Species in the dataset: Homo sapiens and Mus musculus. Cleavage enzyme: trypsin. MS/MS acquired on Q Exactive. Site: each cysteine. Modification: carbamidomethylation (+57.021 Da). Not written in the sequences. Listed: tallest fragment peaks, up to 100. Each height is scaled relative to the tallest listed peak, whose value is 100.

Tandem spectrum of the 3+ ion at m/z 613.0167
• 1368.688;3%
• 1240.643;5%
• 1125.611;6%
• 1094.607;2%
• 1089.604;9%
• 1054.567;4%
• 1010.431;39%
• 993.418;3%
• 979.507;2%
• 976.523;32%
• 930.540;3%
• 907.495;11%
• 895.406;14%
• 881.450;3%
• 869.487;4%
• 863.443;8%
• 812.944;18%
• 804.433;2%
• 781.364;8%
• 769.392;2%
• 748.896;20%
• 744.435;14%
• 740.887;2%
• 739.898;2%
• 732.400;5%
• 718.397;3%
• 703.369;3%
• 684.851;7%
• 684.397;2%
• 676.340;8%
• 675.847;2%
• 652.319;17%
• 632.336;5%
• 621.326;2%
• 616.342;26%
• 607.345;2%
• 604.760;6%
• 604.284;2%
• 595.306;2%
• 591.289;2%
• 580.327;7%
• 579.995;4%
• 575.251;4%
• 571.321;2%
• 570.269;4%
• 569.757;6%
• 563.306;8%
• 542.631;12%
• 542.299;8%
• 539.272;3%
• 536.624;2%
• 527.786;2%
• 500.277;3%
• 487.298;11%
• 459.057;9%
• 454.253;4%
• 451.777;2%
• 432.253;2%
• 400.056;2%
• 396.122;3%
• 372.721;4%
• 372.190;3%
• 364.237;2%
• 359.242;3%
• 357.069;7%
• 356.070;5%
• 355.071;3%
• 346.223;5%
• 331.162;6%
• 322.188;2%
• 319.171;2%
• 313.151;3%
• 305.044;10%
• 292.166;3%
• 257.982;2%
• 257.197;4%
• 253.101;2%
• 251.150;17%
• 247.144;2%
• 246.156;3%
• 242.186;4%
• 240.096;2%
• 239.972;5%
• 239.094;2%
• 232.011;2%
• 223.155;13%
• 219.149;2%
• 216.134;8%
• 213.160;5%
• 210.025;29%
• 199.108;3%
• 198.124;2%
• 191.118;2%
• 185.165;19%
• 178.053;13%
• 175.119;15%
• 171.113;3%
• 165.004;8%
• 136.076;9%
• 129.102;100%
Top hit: VLKKQDAFYKEQLAR, probability 99%
Monoisotopic mass: 1836.0258 Da
Precursor error: +1.4 ppm
Explained intensity: 33%
Protein match: MICOS complex subunit MIC19 (CHCHD3, Q9NX63)
Taxon: Homo sapiens
Measured neutral mass: 1836.028 Da
Annotation: 616.342 y5+ | 748.896 y12++ | 185.165 a2+ | 812.944 y13++ | 175.119 y1+ | 744.435 y6+ | 542.631 y13+++ isotope | 487.298 y4+ | 907.495 y7+ | 136.076 imm(Y) | 563.306 y9++ | 676.340 y11-NH3++ | 542.299 y13+++ | 684.851 y11++ | 580.327 y14+++ isotope | 1125.611 y9+ | 213.160 b2+ | 579.995 y14+++ | 372.721 y6++ | 454.253 y7++ | 1054.567 y8+ | 869.487 y14++ | 246.156 y2+ | 359.242 y3+ | 1368.688 y11+ | 372.190 int(KQD) | 930.540 b8+ | 527.786 y8++ | 675.847 y11-H2O++ | 804.433 y13-NH3++ | 739.898 b12++ | 607.345 prec-NH3+++